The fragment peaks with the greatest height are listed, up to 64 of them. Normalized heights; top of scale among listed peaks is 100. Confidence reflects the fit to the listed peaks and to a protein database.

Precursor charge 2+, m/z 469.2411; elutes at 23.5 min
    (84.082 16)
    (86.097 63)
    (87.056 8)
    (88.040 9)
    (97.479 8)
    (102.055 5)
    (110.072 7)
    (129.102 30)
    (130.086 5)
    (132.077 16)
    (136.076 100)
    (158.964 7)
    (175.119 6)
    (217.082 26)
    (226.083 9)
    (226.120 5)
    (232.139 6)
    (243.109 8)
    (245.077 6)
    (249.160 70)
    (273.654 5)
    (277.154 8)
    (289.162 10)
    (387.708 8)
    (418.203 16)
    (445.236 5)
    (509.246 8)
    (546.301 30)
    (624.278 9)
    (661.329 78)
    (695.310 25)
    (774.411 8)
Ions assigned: y1 +R at 175.12 | y2 +N at 289.16 | y3 +E at 418.20 | y4 +K at 546.30 | y4++ at 273.65 | y5 +D at 661.33 | y6 +L at 774.41 | y6++ at 387.71 | b2 +YL at 277.15 | a2 at 249.16 | immonium K-NH3 at 84.08 | immonium L/I at 86.10 | immonium N at 87.06 | immonium D at 88.04 | immonium E at 102.06 | immonium Y at 136.08
Ranked matches: {"YLDKENR": "secure"}
PTMs: none
Theoretical neutral mass: 936.4665 Da
Precursor mass error: +1.2 ppm
Share of listed intensity explained: 71%
From protein: Methylenetetrahydrofolate dehydrogenase [NAD(+)] (MTD1, Q02046)
Residues: 137-143
Taxon: Saccharomyces cerevisiae

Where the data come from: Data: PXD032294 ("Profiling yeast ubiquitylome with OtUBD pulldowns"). Sample species: Saccharomyces cerevisiae. Recorded for this sample: material: whole cell lysate, affinity pulldown eluate; medium: YPD; time: mid-exponential phase. enzyme=trypsin. Spectrometer: Q Exactive.